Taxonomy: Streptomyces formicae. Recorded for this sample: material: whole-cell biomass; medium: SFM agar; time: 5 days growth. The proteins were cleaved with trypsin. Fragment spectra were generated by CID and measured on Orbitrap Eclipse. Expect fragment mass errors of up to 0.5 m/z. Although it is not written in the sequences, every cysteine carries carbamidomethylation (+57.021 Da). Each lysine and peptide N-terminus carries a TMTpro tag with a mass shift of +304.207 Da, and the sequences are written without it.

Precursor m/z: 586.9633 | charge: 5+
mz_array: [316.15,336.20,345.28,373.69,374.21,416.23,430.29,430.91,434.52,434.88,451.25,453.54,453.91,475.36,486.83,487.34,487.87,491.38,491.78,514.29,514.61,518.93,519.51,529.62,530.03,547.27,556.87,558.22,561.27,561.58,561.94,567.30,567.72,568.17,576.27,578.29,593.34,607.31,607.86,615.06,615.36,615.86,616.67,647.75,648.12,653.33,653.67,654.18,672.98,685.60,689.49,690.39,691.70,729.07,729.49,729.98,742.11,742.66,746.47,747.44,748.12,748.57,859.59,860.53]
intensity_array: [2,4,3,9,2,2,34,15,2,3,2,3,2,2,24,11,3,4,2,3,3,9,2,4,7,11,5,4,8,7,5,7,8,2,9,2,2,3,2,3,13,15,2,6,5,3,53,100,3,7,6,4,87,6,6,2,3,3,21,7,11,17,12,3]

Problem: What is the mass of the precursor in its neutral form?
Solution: Take the m/z, subtract 1.00728, multiply what remains by 5, and you get 2929.780 Da.

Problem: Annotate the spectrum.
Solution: 451.25 -> y_1 | 567.72 -> y_10+++ | 654.18 -> y_13+++ | 691.70 -> y_14+++ | 475.36 -> b_2 | 576.27 -> b_3 | 689.49 -> b_4 | 746.47 -> b_5 | 859.59 -> b_6 | 430.29 -> b_6++ | 486.83 -> b_7++ | 747.44 -> b_5 13C | 860.53 -> b_6 13C

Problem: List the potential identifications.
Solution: GITIGILDSGIDLGHPALKK
Assignment confidence: 0.99

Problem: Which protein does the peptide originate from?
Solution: Outer membrane stress sensor protease DegS (KY5_2774, A0A291Q840), residues 195 to 214.

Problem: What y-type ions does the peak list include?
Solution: y1, y10, y13 and y14.

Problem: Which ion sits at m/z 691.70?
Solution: The annotation at m/z 691.70 is y_14+++, which stands for the last 14 residues (LDSGIDLGHPALKK), charge 3+.

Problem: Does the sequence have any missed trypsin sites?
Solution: 1 missed: after K19.